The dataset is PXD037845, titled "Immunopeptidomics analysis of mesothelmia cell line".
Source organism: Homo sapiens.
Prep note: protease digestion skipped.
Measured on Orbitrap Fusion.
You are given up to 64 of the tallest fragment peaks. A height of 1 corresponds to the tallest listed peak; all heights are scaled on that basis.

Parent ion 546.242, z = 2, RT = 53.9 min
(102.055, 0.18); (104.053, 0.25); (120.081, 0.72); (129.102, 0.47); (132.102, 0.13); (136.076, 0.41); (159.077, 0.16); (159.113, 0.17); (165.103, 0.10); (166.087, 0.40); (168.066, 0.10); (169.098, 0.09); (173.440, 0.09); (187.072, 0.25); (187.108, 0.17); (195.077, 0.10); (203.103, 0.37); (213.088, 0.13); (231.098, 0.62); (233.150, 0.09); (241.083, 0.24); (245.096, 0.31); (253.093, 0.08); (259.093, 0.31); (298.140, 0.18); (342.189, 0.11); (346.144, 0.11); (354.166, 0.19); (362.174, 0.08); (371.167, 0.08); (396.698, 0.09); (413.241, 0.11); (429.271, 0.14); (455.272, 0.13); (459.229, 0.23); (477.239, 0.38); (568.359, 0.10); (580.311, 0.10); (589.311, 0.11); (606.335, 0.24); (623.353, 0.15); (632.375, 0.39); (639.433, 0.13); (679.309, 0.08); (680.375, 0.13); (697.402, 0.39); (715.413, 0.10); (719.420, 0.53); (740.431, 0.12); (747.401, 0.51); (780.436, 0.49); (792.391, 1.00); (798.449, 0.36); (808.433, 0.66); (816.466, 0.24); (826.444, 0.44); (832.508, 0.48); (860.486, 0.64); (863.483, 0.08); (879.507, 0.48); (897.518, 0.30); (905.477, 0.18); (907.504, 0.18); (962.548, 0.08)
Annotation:
ion	m/z
y4	477.239
immonium M	104.053
b2	187.072
y4-H2O	459.229
immonium E	102.055
a2	159.077
y1	132.102
y4-CH4SO	413.241
y2	233.150
y3-H2O	362.174
Leading candidate: GEMPAEPM(ox)TI
How sure: highly likely
Close rivals: -
Calculated mass: 1090.4675 Da
Backbone bonds with an ion: 4 of 9
Source protein: NAD(P)H-hydrate epimerase (NAXE, Q8NCW5)
Residues: 167-176
Residues the ladder does not order: G1-E2, M3-E6, P7-M8
Likely also present: EEIIRGQVF [z=2] - y1 166.087, b2 259.093, y5 606.335, y6 719.420, b7 826.444, y7 832.508